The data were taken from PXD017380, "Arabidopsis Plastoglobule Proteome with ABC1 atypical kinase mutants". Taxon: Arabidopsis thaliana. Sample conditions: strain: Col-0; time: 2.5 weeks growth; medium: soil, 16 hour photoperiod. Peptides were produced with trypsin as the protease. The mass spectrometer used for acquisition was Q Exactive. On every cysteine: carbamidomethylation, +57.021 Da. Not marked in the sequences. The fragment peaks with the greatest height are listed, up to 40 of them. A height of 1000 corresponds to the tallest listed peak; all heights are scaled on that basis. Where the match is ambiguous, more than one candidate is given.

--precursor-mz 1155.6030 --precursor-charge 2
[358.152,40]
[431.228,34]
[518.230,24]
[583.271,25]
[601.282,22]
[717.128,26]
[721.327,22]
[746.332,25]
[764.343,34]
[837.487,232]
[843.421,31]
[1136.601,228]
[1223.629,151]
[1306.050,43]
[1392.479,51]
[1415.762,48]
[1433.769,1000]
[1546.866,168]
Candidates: {"EVEVGSYLPLSPSDPSFVLFK": "strong"}
Molecular formula: C109H164N22O33 | Intensity explained: 82% | Cleavages seen: 6 of 20 | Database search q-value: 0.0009 | Measured neutral mass: 2309.191 Da | Residues the ladder does not order: E1-S6, P9-L10, P12-D14, P15-K21
Peaks accounted for: 837.487 y7 | 1136.601 y10 | 1223.629 y11 | 1433.769 y13 | 601.282 b6 | 764.343 b7 | 1415.762 y13-H2O | 583.271 b6-H2O | 746.332 b7-H2O | 431.228 int PSFV